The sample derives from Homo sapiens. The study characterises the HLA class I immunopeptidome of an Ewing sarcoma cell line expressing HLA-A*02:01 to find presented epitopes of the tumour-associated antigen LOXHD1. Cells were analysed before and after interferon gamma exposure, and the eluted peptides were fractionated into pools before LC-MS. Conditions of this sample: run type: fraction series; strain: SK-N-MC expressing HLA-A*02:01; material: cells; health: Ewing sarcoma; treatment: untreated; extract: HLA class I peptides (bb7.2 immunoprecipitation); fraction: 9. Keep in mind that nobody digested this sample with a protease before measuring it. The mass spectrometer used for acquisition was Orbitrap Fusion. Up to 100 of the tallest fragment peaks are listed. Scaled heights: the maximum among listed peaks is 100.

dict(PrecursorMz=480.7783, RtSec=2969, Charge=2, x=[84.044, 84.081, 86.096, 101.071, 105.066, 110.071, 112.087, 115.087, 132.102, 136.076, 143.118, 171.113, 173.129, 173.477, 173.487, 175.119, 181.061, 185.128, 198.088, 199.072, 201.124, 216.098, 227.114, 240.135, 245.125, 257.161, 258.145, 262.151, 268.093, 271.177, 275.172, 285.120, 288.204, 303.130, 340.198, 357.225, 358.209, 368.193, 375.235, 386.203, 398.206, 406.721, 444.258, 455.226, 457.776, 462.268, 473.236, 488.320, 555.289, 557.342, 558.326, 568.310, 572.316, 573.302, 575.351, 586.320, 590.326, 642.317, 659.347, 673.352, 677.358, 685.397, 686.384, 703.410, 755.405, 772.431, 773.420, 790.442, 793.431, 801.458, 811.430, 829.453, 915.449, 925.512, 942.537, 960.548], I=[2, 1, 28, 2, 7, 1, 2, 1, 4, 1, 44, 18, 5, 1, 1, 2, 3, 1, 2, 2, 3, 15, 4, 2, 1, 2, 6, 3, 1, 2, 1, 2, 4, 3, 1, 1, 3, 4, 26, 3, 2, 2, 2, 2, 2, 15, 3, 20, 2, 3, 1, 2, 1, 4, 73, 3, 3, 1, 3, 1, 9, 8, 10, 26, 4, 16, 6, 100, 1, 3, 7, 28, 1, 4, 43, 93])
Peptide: GLSQSISRI
ID confidence: confident, 99%
Modifications: none | Chemical formula: C40H73N13O14 | Explained intensity: 81% | Organism: Homo sapiens | Precursor neutral mass: 959.542 Da
Peak labels: 132.102 [y1]; 288.204 [y2]; 375.235 [y3]; 488.320 [y4]; 575.351 [y5]; 703.410 [y6]; 790.442 [y7]; 171.113 [b2]; 258.145 [b3]; 386.203 [b4]; 473.236 [b5]; 586.320 [b6]; 673.352 [b7]; 829.453 [b8]; 271.177 [y2-NH3]; 357.225 [y3-H2O]; 358.209 [y3-NH3]; 557.342 [y5-H2O]; 558.326 [y5-NH3]; 685.397 [y6-H2O]; 686.384 [y6-NH3]; 772.431 [y7-H2O]; 773.420 [y7-NH3]; 240.135 [b3-H2O]; 368.193 [b4-H2O]; 455.226 [b5-H2O]; 568.310 [b6-H2O]; 406.721 [b8-NH3^2]; 143.118 [a2]; 801.458 [a8]; 960.548 [precursor]; 173.129 [int LS-CO]; 198.088 [int SQ-H2O]; 201.124 [int LS]; 216.098 [int SQ]; 285.120 [int SQS-H2O]; 303.130 [int SQS]; 444.258 [int SISR]; 84.044 [imm. Q-NH3]; 86.096 [imm. L/I]; 101.071 [imm. Q]; 112.087 [imm. R-NH3]